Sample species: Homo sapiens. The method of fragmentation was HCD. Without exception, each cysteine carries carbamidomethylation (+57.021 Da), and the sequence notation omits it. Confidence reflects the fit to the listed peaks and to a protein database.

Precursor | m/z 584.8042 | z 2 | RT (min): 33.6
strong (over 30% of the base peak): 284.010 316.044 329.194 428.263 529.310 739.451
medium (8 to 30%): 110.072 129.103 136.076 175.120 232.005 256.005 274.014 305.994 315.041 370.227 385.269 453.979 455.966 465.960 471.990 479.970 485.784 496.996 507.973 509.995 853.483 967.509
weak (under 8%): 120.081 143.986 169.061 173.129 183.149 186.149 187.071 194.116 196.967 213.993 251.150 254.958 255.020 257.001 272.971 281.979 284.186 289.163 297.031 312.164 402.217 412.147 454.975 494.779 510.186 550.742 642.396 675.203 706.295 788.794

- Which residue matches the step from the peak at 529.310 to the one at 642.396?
  A difference of 113.086 is observed; it matches leucine or isoleucine (L/I), residue mass 113.084.

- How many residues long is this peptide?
  Its length is 11 residues.

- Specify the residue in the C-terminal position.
  R (arginine).

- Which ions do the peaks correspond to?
  y1 175.120 | y3 329.194 | y4 428.263 | y5 529.310 | y6 642.396 | y7 739.451 | y7²⁺ 370.227 | y8 853.483 | b2 187.071 | y3-NH3 312.164 | b2-H2O 169.061 | b4-H2O 412.147 | b5-NH3 510.186

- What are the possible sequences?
  - EGENPLTVPGR: very strong

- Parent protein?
  Rab11 family-interacting protein 1 (RAB11FIP1, Q6WKZ4), residues 451 to 461.